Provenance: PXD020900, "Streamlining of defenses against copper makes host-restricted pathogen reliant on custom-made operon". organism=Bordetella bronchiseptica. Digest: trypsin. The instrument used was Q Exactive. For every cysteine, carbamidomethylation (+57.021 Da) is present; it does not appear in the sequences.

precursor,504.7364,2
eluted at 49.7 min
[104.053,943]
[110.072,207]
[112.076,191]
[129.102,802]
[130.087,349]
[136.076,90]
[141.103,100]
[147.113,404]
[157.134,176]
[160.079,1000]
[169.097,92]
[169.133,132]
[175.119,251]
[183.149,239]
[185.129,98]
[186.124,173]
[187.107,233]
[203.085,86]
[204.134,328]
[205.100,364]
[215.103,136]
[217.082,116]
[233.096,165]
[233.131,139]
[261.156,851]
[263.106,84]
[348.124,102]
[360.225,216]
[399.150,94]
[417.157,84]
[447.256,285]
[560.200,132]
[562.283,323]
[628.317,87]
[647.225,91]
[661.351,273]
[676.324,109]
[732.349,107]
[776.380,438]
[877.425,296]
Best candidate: MTDVDSVGGK
How sure: 99%
Other contenders: none in contention
Elemental formula: C40H69N11O17S
Calculated monoisotopic mass: 1007.4594 Da
Precursor error: -1.1 ppm
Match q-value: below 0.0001
Protein match: Phosphoenolpyruvate synthase (ppsA, A0ABR4RGW5)
Taxon: Bordetella bronchiseptica
Measured neutral mass: 1007.458 Da
Peak annotations: y1 +K (147.113), y2 +G (204.134), y3 +G (261.156), y4 +V (360.225), y5 +S (447.256), y6 +D (562.283), y7 +V (661.351), y8 +D (776.380), y9 +T (877.425), b2 +MT (233.096), b3 +D (348.124), y1-H2O (129.102), y1-NH3 (130.087), y2-H2O (186.124), y2-NH3 (187.107), a2 (205.100), int DV (215.103), int TD (217.082), immonium M (104.053)